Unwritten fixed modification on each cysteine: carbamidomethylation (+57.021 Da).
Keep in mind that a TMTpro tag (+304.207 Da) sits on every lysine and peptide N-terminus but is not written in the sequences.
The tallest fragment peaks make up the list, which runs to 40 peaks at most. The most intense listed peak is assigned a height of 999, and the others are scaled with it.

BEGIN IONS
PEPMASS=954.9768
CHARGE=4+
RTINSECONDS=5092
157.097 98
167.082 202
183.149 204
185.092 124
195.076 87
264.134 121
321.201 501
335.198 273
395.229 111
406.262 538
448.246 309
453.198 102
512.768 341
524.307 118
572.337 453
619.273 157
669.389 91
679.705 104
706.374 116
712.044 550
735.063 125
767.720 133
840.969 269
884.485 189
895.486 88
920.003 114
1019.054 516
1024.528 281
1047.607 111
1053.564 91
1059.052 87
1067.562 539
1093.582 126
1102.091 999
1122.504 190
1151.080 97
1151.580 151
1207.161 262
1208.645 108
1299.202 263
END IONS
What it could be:
1. TPS(+79.97)PPEEPSPLPS(+79.97)PTASPNHTLAPASPAPVRPR - good, 85%
Theoretical neutral mass: 3815.8610 Da
Precursor error: +4.5 ppm
Explained intensity: 61%
Backbone bonds with an ion: 8 of 32
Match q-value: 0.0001
Order taken from the database: P2-E7, P8-L11, P12-S13, P14-T15, P18-A23, P24-R33
Assignments: 1102.091 is y22-H3PO4++, 406.262 is b1, 1019.054 is y20++, 572.337 is b3-H3PO4, 1024.528 is b7-H3PO4, 840.969 is y16++, 1299.202 is y26-H3PO4++, 1207.161 is y24-H3PO4++, 167.082 is internal-PS-H2O, 1122.504 is b7, 884.485 is y17++, 1151.580 is y22++ isotope, 767.720 is y22+++, 185.092 is internal-PS, 524.307 is y10++, 920.003 is y18++, 1047.607 is y10, 395.229 is internal-PSPL, 679.705 is y20+++, 453.198 is internal-PPEE, 157.097 is internal-PS-CO, 1151.080 is y22++, 1053.564 is y21-H3PO4++, 669.389 is b4-H3PO4, 895.486 is b6-H3PO4

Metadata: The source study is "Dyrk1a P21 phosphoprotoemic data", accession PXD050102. This sample is of Mus musculus origin. The sample: material: whole brain; time: postnatal day 21; extract: phosphopeptide immunoaffinity enrichment. The protease used was trypsin. Precursors were fragmented using HCD; instrument: Orbitrap Fusion.